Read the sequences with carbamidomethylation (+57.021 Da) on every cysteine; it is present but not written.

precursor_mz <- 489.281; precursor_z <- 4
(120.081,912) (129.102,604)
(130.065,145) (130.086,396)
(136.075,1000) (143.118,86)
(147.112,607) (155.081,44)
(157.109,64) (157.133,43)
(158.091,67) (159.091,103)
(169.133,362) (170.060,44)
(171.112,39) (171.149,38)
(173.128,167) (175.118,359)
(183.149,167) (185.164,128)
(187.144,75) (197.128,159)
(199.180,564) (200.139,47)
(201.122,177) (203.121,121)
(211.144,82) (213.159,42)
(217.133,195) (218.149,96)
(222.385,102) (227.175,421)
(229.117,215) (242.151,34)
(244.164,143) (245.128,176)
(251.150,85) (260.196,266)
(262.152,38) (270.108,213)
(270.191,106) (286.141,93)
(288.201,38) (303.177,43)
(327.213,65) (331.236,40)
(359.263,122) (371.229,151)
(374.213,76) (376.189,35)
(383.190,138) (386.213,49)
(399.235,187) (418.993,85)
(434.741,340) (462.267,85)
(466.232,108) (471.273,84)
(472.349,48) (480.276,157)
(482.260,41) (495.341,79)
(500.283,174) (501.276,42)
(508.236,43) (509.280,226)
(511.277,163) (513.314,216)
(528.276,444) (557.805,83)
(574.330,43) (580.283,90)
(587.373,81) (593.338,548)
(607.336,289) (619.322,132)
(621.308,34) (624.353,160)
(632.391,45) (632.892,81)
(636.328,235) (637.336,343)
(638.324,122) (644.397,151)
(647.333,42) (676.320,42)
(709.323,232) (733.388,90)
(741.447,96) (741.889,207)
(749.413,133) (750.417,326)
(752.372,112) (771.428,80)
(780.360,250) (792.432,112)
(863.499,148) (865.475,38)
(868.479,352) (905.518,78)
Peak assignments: y1-H2O at 129.102, y1-NH3 at 130.086, imm Y at 136.075, y1 at 147.112, y2 at 260.196, internal PGD at 270.108, b2 at 270.191, internal GDL at 286.141, internal GLR at 327.213, y3 at 359.263, y7²⁺ at 371.229, internal PGDL at 383.190, b3 at 399.235, y4 at 472.349, internal PGDLV at 482.260, a4 at 500.283, b8²⁺ at 509.280, b4 at 528.276, b9²⁺ at 557.805, y5 at 587.373, b10²⁺ at 607.336, y12²⁺ at 632.391, y6 at 644.397, y7 at 741.447, b13²⁺ at 741.889
Putative IDs:
1. RIEEYGLRPVPGDLVLK (prob. 0.99)
Calculated monoisotopic mass: 1953.1047 Da | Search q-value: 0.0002 | Protein: Pseudouridylate synthase 7 homolog (Pus7, Q91VU7) | Neutral mass: 1953.095 Da | Order not shown by the fragments: R1-I2, G6-R8

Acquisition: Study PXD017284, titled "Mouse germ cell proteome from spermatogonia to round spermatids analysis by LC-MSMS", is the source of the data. Species of origin: Mus musculus. The sample: material: male germ cells; fraction: fraction 4. Protein cleavage by trypsin. Note that the data were acquired on Q Exactive HF with HCD fragmentation.